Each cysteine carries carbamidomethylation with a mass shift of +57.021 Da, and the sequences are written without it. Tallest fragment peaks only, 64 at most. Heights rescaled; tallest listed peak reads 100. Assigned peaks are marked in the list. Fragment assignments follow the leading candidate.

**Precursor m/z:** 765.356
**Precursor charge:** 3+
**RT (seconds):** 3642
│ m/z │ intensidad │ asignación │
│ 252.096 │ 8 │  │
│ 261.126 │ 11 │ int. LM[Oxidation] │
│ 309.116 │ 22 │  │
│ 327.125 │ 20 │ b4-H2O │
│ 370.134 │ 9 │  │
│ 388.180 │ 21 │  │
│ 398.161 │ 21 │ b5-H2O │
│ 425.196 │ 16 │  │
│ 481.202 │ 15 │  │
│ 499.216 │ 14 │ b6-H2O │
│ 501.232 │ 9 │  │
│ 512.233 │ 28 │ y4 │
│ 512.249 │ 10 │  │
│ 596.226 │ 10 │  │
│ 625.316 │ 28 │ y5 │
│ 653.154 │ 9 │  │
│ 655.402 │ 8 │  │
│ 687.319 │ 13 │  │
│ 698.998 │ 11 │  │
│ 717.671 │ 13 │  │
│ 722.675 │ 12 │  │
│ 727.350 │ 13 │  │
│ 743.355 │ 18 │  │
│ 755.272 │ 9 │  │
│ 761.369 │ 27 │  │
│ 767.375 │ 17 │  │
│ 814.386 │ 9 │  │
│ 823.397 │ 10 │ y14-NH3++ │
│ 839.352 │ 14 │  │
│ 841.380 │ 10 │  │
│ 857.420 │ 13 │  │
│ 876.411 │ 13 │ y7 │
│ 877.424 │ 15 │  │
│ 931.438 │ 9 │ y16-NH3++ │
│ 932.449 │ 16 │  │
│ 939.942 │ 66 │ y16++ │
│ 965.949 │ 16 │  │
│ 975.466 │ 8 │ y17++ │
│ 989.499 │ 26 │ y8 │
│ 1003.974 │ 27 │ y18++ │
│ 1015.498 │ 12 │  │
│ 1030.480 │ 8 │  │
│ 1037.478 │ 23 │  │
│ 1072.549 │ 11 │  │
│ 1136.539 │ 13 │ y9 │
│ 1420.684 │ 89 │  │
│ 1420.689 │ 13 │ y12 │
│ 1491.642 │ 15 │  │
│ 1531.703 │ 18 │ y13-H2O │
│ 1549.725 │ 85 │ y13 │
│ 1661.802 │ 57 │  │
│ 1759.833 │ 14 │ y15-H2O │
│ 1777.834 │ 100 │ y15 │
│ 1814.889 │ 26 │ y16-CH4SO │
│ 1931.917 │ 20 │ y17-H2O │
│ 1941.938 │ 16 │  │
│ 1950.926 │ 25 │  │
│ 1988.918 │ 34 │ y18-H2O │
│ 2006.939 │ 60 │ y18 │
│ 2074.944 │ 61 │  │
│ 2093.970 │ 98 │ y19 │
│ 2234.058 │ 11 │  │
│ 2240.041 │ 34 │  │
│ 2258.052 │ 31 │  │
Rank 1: EASGATDLEGNLM[Oxidation]LNHLSYDK, near certain, 99%
Matched intensity: 50%; Cleavages seen: 12 of 20; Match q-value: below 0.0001

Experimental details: The proteins underwent trypsin digestion. Instrument | timsTOF Pro.